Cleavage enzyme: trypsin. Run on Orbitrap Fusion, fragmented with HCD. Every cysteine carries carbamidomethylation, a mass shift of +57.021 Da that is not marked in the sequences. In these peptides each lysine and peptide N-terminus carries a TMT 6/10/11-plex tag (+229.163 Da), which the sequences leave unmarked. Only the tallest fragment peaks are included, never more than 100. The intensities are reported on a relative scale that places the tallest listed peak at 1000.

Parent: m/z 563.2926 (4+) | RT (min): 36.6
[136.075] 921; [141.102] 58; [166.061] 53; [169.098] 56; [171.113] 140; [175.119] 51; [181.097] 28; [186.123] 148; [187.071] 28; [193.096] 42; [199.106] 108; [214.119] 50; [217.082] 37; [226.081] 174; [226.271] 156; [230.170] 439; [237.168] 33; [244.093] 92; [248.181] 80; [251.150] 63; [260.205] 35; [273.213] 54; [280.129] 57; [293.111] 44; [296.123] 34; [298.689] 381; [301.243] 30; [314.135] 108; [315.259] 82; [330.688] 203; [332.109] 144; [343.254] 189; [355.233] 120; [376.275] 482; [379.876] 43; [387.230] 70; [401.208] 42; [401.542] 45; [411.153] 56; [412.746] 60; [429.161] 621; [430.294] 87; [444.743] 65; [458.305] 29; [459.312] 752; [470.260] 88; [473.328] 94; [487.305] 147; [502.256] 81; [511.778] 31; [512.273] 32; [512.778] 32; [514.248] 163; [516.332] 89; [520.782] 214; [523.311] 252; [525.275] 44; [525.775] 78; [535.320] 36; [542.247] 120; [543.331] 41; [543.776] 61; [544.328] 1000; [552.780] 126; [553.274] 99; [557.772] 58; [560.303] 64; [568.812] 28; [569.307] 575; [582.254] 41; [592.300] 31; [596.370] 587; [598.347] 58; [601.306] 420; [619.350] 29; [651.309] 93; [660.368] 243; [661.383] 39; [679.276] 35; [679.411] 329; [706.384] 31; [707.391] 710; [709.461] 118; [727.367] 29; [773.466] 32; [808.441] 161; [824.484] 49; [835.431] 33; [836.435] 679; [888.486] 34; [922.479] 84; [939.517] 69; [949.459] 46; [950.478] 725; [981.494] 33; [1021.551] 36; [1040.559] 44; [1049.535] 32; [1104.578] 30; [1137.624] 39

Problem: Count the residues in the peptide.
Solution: 16 residues.

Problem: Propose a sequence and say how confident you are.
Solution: ISGGYENVPTDDIHM[Oxidation]K
Reliability: 99%

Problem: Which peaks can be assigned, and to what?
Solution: y1 = 376.275; y2 = 523.311; y3 = 660.368; y3++ = 330.688; y4++ = 387.230; y5 = 888.486; y5++ = 444.743; y6++ = 502.256; y7++ = 552.780; y8++ = 601.306; y8+++ = 401.208; b1 = 343.254; b3 = 487.305; b4 = 544.328; b5 = 707.391; b6 = 836.435; b7 = 950.478; b8 = 1049.535; y3-CH4SO = 596.370; y3-CH4SO++ = 298.689; y4-CH4SO++ = 355.233; y5-CH4SO = 824.484; y5-CH4SO++ = 412.746; y6-CH4SO++ = 470.260; y7-CH4SO = 1040.559; y7-CH4SO++ = 520.782; y7-H2O++ = 543.776; y8-CH4SO++ = 569.307; y8-H2O++ = 592.300; a1 = 315.259; a3 = 459.312; a4 = 516.332; a6 = 808.441; a7 = 922.479; a8 = 1021.551; PT-CO internal = 171.113; PT-H2O internal = 181.097; NV-CO internal = 186.123; PT internal = 199.106; NV internal = 214.119; TD internal = 217.082; EN-H2O internal = 226.081; EN internal = 244.093; IH internal = 251.150; YE internal = 293.111; PTD-H2O internal = 296.123; PTD internal = 314.135; TDD internal = 332.109; PTDD internal = 429.161; PTDDI internal = 542.247; Imm-Y = 136.075; cleaved tag = 230.170; y8+++ 13C = 401.542

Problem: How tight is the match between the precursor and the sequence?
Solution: Error in ppm: +0.4 (calculated m/z 563.2924).